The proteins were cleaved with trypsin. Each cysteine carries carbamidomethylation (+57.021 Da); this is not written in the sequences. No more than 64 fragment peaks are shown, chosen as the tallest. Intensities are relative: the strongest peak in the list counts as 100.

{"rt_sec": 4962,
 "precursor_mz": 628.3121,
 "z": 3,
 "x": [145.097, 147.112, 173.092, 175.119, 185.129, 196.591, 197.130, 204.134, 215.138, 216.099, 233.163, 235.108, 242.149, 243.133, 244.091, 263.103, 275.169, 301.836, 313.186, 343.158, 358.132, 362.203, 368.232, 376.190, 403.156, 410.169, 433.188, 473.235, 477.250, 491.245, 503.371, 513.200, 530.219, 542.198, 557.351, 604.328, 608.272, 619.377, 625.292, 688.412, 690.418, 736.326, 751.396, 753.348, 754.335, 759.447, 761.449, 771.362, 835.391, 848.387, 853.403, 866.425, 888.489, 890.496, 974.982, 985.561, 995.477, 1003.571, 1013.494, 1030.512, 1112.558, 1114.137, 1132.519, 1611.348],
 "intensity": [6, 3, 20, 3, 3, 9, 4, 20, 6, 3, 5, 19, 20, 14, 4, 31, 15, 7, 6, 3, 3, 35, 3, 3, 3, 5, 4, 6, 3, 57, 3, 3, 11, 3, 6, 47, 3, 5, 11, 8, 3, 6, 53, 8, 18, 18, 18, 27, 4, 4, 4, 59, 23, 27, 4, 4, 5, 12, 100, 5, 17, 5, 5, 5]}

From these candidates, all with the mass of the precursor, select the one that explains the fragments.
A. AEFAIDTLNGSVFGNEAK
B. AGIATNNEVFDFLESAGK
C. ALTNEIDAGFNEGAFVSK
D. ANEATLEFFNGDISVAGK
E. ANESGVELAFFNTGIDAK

Option B. Matched b and y ions: 1 for A, 14 for B, 2 for C, 3 for D and 2 for E.

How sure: 99%
Identified fragments: 1013.494 [y9], 866.425 [y8], 491.245 [y5], 751.396 [y7], 604.328 [y6], 362.203 [y4], 263.103 [internal-FD], 771.362 [b8], 173.092 [y4-NH3^2], 204.134 [y2], 242.149 [b3], 235.108 [internal-FD-CO], 754.335 [b8-NH3], 1112.558 [y10], 275.169 [y3], 243.133 [internal-LE], 625.292 [b7-NH3], 753.348 [b8-H2O], 473.235 [y5-H2O], 313.186 [b4], 215.138 [internal-LE-CO], 995.477 [y9-H2O], 1132.519 [b11], 410.169 [internal-FDF], 853.403 [b9-NH3], 244.091 [internal-NE], 147.112 [y1], 358.132 [internal-NNE], 216.099 [internal-TN], 185.129 [internal-IA], 343.158 [internal-NEV]